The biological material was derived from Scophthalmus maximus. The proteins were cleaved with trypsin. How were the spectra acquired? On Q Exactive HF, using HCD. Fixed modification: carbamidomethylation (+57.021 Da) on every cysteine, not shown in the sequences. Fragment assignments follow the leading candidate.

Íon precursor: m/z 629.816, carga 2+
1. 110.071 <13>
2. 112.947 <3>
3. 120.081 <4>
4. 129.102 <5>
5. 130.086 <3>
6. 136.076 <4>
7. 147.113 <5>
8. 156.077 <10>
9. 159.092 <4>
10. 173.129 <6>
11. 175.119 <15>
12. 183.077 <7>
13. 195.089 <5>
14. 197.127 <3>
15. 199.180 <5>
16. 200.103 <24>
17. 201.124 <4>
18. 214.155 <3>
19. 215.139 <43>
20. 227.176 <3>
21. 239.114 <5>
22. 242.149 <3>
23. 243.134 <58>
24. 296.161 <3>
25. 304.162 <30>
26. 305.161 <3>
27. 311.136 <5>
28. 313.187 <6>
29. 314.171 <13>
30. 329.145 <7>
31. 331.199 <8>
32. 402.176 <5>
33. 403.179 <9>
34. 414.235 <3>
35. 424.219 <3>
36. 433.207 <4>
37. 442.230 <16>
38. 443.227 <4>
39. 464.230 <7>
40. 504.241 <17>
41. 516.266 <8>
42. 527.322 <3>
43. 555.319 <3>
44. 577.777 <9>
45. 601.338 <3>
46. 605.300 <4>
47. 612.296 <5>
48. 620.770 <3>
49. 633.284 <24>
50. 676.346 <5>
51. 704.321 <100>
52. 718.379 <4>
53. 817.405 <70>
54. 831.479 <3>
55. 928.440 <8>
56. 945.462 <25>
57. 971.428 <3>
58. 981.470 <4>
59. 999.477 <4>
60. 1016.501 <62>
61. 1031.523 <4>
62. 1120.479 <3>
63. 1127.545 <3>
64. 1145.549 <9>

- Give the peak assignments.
  175.119,y1
200.103,int. AQ
214.155,int. QI-CO
215.139,a2
242.149,int. QI
243.134,b2
296.161,b3-H2O
304.162,y2
311.136,int. EAQ-H2O
313.187,int. AQI
314.171,b3
329.145,int. EAQ
414.235,a4
424.219,b4-H2O
433.207,y3
442.230,b4
464.230,y8-H2O²⁺
504.241,y4
527.322,a5
555.319,b5
633.284,y5
704.321,y6
817.405,y7
928.440,y8-NH3
945.462,y8
999.477,y9-NH3
1016.501,y9
1145.549,y10

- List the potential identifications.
  LEAQIAEAEER
Conf.: confident, 99%